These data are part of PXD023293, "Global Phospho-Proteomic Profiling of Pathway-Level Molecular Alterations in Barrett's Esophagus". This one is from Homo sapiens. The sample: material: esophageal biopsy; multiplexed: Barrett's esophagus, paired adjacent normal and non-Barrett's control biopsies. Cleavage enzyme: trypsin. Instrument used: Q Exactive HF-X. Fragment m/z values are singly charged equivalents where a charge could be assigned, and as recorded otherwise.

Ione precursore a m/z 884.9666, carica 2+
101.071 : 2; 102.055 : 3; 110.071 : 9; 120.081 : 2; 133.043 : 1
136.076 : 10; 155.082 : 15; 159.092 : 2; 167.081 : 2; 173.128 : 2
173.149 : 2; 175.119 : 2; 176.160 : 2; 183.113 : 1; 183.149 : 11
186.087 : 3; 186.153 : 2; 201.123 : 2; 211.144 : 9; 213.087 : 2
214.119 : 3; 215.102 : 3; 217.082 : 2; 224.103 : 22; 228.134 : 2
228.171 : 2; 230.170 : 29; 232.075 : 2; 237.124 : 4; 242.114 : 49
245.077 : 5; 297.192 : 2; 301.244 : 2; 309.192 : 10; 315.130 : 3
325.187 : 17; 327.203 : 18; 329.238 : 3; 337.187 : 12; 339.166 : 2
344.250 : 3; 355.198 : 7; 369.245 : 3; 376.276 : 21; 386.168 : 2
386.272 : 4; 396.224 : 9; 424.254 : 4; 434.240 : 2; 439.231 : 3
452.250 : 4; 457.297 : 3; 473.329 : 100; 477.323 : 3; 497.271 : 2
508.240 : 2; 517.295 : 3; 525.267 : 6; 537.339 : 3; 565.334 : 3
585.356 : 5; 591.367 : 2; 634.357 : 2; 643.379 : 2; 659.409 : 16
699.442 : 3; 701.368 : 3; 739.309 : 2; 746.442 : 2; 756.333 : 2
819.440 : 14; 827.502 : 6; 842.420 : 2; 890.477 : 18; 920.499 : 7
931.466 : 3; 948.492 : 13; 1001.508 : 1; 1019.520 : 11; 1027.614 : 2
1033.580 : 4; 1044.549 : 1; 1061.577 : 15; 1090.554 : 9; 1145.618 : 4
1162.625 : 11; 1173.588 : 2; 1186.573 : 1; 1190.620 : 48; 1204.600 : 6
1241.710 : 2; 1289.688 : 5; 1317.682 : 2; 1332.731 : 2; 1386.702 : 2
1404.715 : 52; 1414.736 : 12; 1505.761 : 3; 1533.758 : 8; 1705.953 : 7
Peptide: PGSLPLNAEAC[Carbamidomethyl]WPK[TMT6plex] [99%]
PTMs: carbamidomethylation on C11 and a TMT 6/10/11-plex tag on K14; Molecular formula: C77[13C]4H126N19[15N]O22S; Source protein: Hydroxymethylglutaryl-CoA synthase, cytoplasmic (HMGCS1, Q01581); Observed mass: 1767.919 Da
Ion assignments: 102.06 -> imm(E) | 133.04 -> imm(C(cam)) | 155.08 -> b2 | 159.09 -> imm(W) | 173.13 -> internal SL-CO | 183.11 -> internal SL-H2O | 183.15 -> internal LP-CO | 186.09 -> internal NA | 201.12 -> internal SL | 211.14 -> internal LP | 214.12 -> a3 | 224.10 -> b3-H2O | 228.13 -> internal LN | 230.17 -> tag ion | 232.08 -> internal AC[Carbamidomethyl] | 242.11 -> b3 | 315.13 -> internal NAE | 325.19 -> internal PLN | 327.20 -> a4 | 337.19 -> b4-H2O | 355.20 -> b4 | 376.28 -> y1 | 386.17 -> internal NAEA | 396.22 -> internal PLNA | 424.25 -> a5 | 434.24 -> b5-H2O | 452.25 -> b5 | 473.33 -> y2 | 525.27 -> internal PLNAE | 537.34 -> a6 | 565.33 -> b6 | 659.41 -> y3 | 819.44 -> y4 | 890.48 -> y5 | 1001.51 -> y6-H2O | 1019.52 -> y6 | 1090.55 -> y7 | 1204.60 -> y8 | 1317.68 -> y9 | 1414.74 -> y10